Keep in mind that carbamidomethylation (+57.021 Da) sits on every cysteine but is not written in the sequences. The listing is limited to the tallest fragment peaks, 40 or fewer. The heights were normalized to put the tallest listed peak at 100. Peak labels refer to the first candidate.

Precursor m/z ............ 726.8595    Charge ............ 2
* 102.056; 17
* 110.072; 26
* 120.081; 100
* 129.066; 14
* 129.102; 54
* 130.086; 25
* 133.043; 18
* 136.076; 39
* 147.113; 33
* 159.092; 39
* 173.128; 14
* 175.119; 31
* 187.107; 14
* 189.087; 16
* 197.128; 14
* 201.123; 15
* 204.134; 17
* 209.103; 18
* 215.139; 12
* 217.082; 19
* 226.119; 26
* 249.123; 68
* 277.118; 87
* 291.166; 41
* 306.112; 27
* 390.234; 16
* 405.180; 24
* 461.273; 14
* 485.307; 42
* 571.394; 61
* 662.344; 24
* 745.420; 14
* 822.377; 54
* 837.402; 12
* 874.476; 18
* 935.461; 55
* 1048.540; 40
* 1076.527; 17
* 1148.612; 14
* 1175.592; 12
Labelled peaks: 175.119 [y1 +R], 662.344 [y6], 822.377 [y7 +C], 935.461 [y8 +L], 1048.540 [y9 +L], 306.112 [b3 +TGM[Oxidation]], 405.180 [b4 +V], 102.056 [E immonium], 133.043 [C(cam) immonium]
Suggested sequence: TGM[Oxidation]VLLCGEITSR (prob. 0.99)
Elemental formula: C59H105N17O21S2 | Intensity explained: 24% | Cleavages seen: 6 of 12 | Neutral mass: 1451.704 Da | Residues whose order the peaks leave open: T1-M3, G8-S12

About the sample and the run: Biological source: Dicentrarchus labrax. Sample conditions: material: liver; time: 85 days of feeding. Protease: trypsin. Recorded on Q Exactive.